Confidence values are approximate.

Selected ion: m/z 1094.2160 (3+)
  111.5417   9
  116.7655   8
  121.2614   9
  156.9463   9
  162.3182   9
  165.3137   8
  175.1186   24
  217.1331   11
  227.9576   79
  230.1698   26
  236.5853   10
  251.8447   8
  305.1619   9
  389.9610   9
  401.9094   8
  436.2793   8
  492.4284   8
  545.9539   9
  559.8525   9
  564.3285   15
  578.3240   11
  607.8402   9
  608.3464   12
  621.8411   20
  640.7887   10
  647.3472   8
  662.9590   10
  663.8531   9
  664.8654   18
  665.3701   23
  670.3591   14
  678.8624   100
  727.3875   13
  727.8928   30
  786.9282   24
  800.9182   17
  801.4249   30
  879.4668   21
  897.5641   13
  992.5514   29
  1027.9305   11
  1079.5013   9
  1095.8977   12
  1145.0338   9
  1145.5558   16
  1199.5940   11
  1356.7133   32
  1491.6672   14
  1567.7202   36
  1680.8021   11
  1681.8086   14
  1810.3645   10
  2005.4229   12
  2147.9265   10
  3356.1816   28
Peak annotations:
- b7++, 678.8624
- y14, 1567.7202
- b7, 1356.7133
- b9++ isotope, 801.4249
- y9, 992.5514
- whole tag, 230.1698
- y1, 175.1186
- y8, 879.4668
- b6++, 621.8411
- b9++, 800.9182
- y15 isotope, 1681.8086
- b3, 897.5641
- b8++, 727.3875
- y15, 1680.8021
- b5++, 578.3240
Suggested sequence: [+229.1629]-YK[+229.1629]FEESNPFISEDEDIQVASVGYR
Confidence: 90%
Other contenders: nothing close
PTMs: a TMT 6/10/11-plex tag on the N-terminus and a TMT 6/10/11-plex tag on K2; Monoisotopic mass: 3279.6341 Da; Precursor mass error: -2.4 ppm; Share of listed intensity explained: 42%; Protein match: Eukaryotic translation initiation factor 3 subunit D-1 (eIF3d1, Q9VCK0); Protein positions: 343-366; Residues whose order the peaks leave open: Y1-F3, S11-D15, Q17-Y23

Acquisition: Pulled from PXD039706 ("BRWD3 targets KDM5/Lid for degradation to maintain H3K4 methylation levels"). The specimen is from Drosophila melanogaster. Recorded for this sample: material: embryos; time: 18-24 h after egg laying; extract: anti-HA immunoprecipitation; mixed conditions: BRWD3-HA IP and Oregon-R control IP, 3 replicates each. Proteolysis was carried out with trypsin. Instrument: Orbitrap Fusion, HCD.